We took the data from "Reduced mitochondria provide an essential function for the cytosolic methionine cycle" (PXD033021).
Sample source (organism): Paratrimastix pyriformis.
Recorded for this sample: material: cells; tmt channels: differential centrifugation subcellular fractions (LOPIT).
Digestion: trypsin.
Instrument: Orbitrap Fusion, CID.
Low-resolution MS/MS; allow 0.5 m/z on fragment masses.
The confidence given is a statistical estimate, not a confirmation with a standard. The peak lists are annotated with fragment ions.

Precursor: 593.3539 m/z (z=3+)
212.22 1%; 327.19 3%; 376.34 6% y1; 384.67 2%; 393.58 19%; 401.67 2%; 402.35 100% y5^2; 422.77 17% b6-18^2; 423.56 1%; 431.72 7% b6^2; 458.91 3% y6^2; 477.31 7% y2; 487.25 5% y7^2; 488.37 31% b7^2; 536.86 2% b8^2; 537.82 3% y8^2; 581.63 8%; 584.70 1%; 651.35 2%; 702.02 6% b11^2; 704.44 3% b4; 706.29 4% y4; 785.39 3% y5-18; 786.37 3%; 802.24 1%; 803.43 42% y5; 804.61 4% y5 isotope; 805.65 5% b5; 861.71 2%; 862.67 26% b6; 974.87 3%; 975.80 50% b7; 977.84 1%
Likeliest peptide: [TMT6plex]-TLFITGLPNDTK[TMT6plex] (prob. 99%)
PTMs: a TMT 6/10/11-plex tag on the N-terminus and a TMT 6/10/11-plex tag on K12 | Monoisotopic mass: 1777.0391 Da | Precursor error: +0.4 ppm | Backbone bonds with an ion: 7 of 11 | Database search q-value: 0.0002 | Taxon: Paratrimastix pyriformis | Precursor neutral mass: 1777.040 Da | Residues whose order the peaks leave open: T1-I4, N9-D10